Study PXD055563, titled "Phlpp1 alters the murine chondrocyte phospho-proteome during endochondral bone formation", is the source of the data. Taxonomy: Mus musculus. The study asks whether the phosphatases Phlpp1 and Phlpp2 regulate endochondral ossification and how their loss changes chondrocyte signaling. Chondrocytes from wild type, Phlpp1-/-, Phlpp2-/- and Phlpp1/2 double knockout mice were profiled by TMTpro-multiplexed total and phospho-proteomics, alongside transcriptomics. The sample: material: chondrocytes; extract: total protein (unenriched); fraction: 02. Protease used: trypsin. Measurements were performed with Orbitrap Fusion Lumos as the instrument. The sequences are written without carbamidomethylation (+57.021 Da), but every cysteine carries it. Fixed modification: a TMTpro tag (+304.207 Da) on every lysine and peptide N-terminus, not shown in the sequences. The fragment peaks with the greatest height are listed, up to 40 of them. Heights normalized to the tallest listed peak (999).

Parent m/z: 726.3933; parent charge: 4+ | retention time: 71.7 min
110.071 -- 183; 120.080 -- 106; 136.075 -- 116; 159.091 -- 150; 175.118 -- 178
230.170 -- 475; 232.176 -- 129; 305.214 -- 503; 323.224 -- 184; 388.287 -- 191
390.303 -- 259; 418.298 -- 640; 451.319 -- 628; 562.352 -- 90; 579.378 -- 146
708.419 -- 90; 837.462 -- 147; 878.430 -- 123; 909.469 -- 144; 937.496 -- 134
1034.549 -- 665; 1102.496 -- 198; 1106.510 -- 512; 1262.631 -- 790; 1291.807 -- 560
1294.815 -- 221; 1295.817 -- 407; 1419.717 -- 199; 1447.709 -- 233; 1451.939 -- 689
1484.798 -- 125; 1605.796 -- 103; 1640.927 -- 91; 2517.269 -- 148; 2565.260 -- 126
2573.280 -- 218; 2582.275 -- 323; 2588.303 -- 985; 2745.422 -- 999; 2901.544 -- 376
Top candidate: LWREEEDGQWKEEQK, probability 0.99
Modified residues: only the fixed ones
Elemental formula: C111[13C]21H203N27[15N]6O39
Error: -0.1 ppm
Intensity explained: 32%
Bond coverage: 7 of 14
Order taken from the database: W2-D7, G8-Q9, W10-K11
Interpreted peaks:
159.09,imm W
305.21,cleaved tag
390.30,a1
418.30,b1
451.32,y1
562.35,y2-17
579.38,y2
708.42,y3
837.46,y4
1262.63,b7
1419.72,a9
1447.71,b9
1640.93,y8